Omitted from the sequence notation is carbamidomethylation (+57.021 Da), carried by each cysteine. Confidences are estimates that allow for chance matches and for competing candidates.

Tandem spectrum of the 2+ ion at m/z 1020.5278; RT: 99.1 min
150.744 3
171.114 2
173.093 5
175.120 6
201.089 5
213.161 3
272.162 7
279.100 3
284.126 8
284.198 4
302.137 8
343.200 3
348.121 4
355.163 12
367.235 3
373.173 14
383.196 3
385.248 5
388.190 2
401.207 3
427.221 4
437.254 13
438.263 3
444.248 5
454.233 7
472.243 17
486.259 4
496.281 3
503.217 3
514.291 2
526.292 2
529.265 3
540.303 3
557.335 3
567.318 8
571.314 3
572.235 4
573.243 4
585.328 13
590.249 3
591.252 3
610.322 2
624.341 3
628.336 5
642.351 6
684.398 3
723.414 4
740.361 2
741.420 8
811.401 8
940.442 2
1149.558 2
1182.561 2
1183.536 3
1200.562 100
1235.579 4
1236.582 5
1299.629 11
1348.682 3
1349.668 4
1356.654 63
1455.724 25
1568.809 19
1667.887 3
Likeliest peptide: AETAVLVGVPYEASTDYVR (confidence 99%)
Modifications: none
Molecular formula: C91H142N22O31
Calculated mass: 2039.0211 Da
Bond coverage: 13 of 18
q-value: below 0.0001
Observed mass: 2039.041 Da
What each peak is: internal-AV (171.114) | a2 (173.093) | y1 (175.120) | b2 (201.089) | internal-VL (213.161) | internal-TAV (272.162) | internal-DY (279.100) | b3-H2O (284.126) | internal-AVL (284.198) | b3 (302.137) | b4-H2O (355.163) | b4 (373.173) | internal-TAVL (385.248) | internal-ETAV (401.207) | y3 (437.254) | a5 (444.248) | b5-H2O (454.233) | b5 (472.243) | a6 (557.335) | b6-H2O (567.318) | b6 (585.328) | b7 (684.398) | b8-H2O (723.414) | y6 (740.361) | b8 (741.420) | y7 (811.401) | y8 (940.442) | y10-H2O (1182.561) | y10-NH3 (1183.536) | y10 (1200.562) | y11 (1299.629) | y12 (1356.654) | y13 (1455.724) | y14 (1568.809) | y15 (1667.887)

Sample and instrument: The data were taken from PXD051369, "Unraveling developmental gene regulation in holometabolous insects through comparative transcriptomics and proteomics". Organism(s): Bombyx mori. Experimental condition: material: whole animal; time: egg, freshly laid (white); stage: egg. The peptides come from proteins digested with trypsin. Spectra were acquired by HCD fragmentation; the instrument was Orbitrap Exploris 480.